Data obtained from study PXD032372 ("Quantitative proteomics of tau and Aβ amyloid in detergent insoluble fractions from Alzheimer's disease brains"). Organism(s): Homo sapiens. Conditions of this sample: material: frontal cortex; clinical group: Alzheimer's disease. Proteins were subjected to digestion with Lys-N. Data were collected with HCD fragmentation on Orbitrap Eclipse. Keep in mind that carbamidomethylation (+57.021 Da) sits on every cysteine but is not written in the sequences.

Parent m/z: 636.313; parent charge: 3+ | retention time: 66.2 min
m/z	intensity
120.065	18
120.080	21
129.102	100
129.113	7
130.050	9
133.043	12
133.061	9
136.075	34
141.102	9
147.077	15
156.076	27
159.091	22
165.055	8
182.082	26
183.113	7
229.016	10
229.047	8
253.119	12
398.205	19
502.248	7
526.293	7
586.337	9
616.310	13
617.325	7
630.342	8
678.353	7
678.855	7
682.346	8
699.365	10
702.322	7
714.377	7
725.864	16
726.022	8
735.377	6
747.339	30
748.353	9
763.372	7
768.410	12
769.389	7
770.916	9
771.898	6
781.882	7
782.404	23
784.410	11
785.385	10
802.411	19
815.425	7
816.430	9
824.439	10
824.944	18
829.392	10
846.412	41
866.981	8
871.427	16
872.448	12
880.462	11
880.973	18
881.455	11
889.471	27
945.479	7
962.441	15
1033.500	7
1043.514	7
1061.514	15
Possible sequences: {"KWGTLTDCVVMRDPQT": "90%"}
PTMs: only the fixed ones; Theoretical neutral mass: 1905.9077 Da; Matched intensity: 29%; Bonds covered: 8 of 15; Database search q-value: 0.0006; Protein: Heterogeneous nuclear ribonucleoprotein A3 (HNRNPA3, P51991); Protein positions: 57-72; Stretches of unproven order: K1-L5, T6-D7, R12-D13, P14-Q15
Peak assignments:
120.07 → y1
129.11 → imm R
133.04 → imm C(cam)
159.09 → imm W
502.25 → internal VMRD
586.34 → b5
616.31 → y5
747.34 → y6
781.88 → b13^2
784.41 → b7-H2O
785.39 → b7-NH3
802.41 → b7
829.39 → y7-NH3
846.41 → y7
945.48 → y8
962.44 → b8
1043.51 → b9-H2O
1061.51 → b9